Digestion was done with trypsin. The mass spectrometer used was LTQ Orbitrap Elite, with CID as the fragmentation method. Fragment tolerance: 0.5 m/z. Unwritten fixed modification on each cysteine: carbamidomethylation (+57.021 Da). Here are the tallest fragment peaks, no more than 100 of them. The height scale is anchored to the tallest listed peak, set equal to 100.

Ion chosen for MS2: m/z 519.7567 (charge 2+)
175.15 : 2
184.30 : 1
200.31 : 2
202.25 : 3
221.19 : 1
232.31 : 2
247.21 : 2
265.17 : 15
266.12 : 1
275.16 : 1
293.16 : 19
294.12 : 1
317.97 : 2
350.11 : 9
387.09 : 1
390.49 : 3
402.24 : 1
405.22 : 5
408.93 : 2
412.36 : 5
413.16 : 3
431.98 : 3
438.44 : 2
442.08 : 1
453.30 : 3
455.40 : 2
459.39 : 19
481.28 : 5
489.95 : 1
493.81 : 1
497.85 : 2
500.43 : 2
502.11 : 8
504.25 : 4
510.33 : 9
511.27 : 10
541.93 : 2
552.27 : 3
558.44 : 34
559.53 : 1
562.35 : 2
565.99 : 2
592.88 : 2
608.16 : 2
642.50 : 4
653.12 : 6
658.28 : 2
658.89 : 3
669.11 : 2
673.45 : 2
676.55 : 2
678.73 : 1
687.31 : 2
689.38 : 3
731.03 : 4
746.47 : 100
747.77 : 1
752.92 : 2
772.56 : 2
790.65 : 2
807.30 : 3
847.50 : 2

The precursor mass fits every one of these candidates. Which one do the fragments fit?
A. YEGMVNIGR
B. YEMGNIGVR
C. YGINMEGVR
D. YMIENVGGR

Choose A, YEGMVNIGR. Count of matched b and y ions: 11 for A, 6 for B, 3 for C and 5 for D.

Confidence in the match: confident
Peak labels:
746.47  y7
558.44  y5
459.39  y4
293.16  b2
265.17  a2
350.11  b3
481.28  b4
689.38  y6
807.30  b7
453.30  a4
552.27  a5
175.15  y1
232.31  y2
559.53  y5 iso1